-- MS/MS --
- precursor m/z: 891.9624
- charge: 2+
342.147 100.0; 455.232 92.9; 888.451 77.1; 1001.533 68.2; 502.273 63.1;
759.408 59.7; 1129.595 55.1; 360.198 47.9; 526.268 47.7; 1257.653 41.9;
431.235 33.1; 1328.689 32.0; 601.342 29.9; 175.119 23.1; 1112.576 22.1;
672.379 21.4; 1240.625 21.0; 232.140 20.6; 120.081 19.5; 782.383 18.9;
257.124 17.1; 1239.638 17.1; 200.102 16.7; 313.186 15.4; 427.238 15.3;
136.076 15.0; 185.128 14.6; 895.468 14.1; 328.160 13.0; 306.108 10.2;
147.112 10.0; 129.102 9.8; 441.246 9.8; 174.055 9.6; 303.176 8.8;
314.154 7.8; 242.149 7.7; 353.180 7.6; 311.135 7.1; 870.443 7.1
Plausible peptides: {"C(pyrocam)VVLAQQLESAVAAGAGR": "70%", "none of these": "30%"}
Precursor neutral mass: 1781.910 Da
Fragment matches: 175.12: y1+ +R, 232.14: y2+ +G, 303.18: y3+ +A, 360.20: y4+ +G, 431.24: y5+ +A, 502.27: y6+ +A, 601.34: y7+ +V, 672.38: y8+ +A, 759.41: y9+ +S, 888.45: y10+ +E, 1001.53: y11+ +L, 1129.60: y12+ +Q, 1257.65: y13+ +Q, 1328.69: y14+ +A, 342.15: b3+ +C(pyrocam)VV, 455.23: b4+ +L, 526.27: b5+ +A, 782.38: b7+ +QQ, 895.47: b8+ +L, 870.44: y10-H2O+, 1112.58: y12-NH3+, 1239.64: y13-H2O+, 1240.63: y13-NH3+, 314.15: a3+, 427.24: a4+, 185.13: int LA, 200.10: int AQ, 242.15: int QL, 257.12: int QQ, 313.19: int LAQ, 328.16: int AQQ, 441.25: int LAQQ

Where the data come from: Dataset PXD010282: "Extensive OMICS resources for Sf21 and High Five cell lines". The study covers Spodoptera frugiperda and Trichoplusia ni. Protease used: trypsin. Note that fragments of known charge are reported as if singly charged.